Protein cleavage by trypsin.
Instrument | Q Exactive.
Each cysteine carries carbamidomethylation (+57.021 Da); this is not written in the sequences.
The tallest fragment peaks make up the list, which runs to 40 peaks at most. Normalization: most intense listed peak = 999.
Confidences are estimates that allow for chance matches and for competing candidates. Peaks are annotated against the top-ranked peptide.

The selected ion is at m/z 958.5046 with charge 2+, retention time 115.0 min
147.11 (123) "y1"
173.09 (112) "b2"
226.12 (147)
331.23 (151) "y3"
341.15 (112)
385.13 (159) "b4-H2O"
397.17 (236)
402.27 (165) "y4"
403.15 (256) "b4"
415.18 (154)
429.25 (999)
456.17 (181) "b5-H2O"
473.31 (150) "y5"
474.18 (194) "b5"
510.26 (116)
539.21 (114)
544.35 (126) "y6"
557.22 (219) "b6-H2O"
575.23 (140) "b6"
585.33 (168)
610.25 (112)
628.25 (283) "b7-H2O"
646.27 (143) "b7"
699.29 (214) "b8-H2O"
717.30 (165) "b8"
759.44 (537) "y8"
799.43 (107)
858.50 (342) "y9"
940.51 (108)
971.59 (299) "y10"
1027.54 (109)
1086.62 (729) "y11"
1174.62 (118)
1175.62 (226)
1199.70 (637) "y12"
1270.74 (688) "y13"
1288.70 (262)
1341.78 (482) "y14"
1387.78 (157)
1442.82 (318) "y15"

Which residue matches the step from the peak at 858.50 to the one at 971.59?
The separation is 113.09, consistent with leucine or isoleucine (L/I) at residue mass 113.08.

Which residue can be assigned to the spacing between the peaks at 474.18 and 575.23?
Spacing 101.05 -> threonine (T), residue mass 101.05.

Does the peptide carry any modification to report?
Negative.

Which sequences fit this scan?
ATDDATAALDLVSQAAAAIK [0.99]

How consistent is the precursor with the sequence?
A theoretical m/z of 958.5022 puts the error at +2.5 ppm.

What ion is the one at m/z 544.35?
The signal at m/z 544.35 is annotated y6: the last 6 residues (AAAAIK), charge 1+.

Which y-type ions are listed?
y1, y3, y4, y5, y6, y8, y9, y10, y11, y12, y13, y14 and y15.